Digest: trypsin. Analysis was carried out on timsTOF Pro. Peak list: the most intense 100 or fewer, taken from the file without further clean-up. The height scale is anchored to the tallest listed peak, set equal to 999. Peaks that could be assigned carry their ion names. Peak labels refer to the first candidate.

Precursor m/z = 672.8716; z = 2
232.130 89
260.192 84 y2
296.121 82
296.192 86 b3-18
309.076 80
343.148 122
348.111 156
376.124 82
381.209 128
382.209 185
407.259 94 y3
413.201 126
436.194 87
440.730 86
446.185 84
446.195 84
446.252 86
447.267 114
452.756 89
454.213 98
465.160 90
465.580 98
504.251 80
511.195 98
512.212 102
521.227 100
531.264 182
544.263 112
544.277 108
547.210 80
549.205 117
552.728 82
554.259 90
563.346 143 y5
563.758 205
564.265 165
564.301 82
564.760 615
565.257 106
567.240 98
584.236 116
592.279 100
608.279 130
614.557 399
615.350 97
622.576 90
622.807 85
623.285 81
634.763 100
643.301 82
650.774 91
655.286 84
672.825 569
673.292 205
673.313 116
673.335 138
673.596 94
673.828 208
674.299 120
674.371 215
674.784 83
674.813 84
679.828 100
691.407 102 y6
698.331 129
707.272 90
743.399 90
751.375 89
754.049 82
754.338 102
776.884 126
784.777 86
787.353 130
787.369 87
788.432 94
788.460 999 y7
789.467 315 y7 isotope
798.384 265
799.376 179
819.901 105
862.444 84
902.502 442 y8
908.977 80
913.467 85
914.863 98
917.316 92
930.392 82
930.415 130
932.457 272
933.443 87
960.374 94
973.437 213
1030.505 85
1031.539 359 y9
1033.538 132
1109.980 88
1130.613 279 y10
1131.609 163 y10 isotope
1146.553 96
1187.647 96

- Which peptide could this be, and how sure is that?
  TIVENPQGVFIK
Probability correct: 0.99